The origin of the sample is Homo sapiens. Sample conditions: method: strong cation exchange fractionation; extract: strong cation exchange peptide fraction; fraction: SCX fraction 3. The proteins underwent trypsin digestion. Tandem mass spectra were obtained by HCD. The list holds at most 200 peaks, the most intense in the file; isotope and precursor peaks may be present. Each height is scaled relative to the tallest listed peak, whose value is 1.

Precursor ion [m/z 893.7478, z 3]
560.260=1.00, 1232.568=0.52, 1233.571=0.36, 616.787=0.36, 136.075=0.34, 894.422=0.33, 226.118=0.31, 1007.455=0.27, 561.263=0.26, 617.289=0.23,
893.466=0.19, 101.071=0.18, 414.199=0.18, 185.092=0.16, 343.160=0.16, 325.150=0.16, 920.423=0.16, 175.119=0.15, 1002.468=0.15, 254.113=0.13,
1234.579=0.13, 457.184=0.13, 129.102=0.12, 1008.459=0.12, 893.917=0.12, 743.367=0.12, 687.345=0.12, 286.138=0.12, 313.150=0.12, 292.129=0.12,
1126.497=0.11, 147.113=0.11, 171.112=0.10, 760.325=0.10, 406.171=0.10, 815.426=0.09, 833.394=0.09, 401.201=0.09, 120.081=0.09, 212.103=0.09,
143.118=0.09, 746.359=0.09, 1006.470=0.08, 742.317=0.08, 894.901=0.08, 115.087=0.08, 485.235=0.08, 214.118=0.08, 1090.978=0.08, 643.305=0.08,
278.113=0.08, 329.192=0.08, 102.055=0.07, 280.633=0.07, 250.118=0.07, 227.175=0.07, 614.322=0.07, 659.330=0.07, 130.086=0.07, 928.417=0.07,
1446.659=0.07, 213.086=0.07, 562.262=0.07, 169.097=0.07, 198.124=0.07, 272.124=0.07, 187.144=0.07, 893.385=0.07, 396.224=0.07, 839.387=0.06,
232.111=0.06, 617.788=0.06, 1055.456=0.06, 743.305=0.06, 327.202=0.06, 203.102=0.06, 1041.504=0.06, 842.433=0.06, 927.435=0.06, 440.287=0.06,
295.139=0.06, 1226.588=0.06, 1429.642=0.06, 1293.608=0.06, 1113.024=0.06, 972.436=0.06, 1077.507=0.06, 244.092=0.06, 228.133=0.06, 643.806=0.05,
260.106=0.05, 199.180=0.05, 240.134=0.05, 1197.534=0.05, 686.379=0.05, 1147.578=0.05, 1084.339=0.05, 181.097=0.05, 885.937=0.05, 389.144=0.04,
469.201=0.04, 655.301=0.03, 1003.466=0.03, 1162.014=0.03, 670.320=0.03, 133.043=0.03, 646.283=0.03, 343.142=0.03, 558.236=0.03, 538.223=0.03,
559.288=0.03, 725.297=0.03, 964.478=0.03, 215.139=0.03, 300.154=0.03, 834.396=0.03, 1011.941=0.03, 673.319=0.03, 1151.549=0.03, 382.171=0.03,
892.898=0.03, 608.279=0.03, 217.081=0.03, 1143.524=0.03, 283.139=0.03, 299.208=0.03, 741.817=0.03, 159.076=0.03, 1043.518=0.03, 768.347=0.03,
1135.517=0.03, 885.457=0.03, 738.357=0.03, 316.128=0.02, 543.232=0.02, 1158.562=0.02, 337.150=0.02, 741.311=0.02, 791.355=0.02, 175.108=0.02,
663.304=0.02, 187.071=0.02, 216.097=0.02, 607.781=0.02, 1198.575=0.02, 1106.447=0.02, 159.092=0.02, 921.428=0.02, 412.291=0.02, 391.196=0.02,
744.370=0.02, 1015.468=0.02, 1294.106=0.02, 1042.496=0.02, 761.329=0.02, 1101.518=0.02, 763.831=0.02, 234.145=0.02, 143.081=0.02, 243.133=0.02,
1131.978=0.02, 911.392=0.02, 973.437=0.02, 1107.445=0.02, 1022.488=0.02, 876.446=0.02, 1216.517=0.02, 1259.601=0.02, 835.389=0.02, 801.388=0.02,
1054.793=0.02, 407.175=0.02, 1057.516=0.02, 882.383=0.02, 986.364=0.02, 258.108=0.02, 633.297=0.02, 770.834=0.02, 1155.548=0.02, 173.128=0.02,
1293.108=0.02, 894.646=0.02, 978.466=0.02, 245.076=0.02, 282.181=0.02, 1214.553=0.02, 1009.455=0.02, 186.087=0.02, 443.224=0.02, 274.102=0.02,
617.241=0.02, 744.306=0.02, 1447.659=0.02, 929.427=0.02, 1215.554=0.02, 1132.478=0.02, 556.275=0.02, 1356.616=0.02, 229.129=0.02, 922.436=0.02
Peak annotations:
mz,ion
101.071,imm(Q)
133.043,imm(C(cam))
136.075,imm(Y)
169.097,internal-PA
175.108,a2
175.119,y1
185.092,b2-H2O
198.124,internal-QP-CO
203.102,b2
212.103,internal-PN
216.097,internal-QS
226.118,internal-QP
228.133,internal-IN
250.118,internal-NY-CO
272.124,y4-NH3(2+)
278.113,internal-NY
280.633,y4(2+)
282.181,internal-PAI
283.139,internal-NPA
286.138,b3-H2O
292.129,internal-YQ
295.139,internal-TPN-H2O
300.154,internal-TTP
313.150,internal-TPN
343.142,internal-PNM
391.196,internal-INY
396.224,internal-NPAI
401.201,b4
406.171,internal-NYQ
407.175,internal-NYQ M+1
414.199,internal-TTPN
457.184,internal-PNMN
543.232,y4-NH3
559.288,internal-PAINY
560.260,y4
561.263,y4 M+1
562.262,y4 M+2
607.781,y11-H2O(2+)
608.279,y11-NH3(2+)
616.787,y11(2+)
617.289,y11(2+) M+1
617.788,y11(2+) M+2
646.283,b6
659.330,y5
687.345,internal-PAINYQ
742.317,b7-H2O
743.305,b7-NH3
744.306,b7-NH3 M+1
746.359,y6
760.325,b7
761.329,b7 M+1
833.394,y7
834.396,y7 M+1
911.392,b9-NH3
920.423,y8
921.428,y8 M+1
922.436,y8 M+2
928.417,b9
929.427,b9 M+1
1007.455,y9
1008.459,y9 M+1
1009.455,y9 M+2
1041.504,b10
1135.517,y10
1155.548,b11
1214.553,y11-H2O
1215.554,y11-H2O M+1
1232.568,y11
1233.571,y11 M+1
1234.579,y11 M+2
1429.642,b13-NH3
1446.659,b13
1447.659,b13 M+1
Interpretation: TTTPNMNPAINYQPQSSSSVPC(+57.02)QR at M+1 (confidence 90%)
Mods: carbamidomethylation on C22
Calculated mass: 2677.2224 Da
Share of listed intensity explained: 55%
Bonds covered: 16 of 23
Protein match: Transcriptional repressor p66-beta (GATAD2B, Q8WXI9)
Residues: 287-310
Protein's organism: Homo sapiens
Precursor neutral mass: 2678.222 Da (M+1 peak)
Order not fixed by the main ion series: T3-P4, N5-M6, P8-A9, Y12-Q13, P21-Q23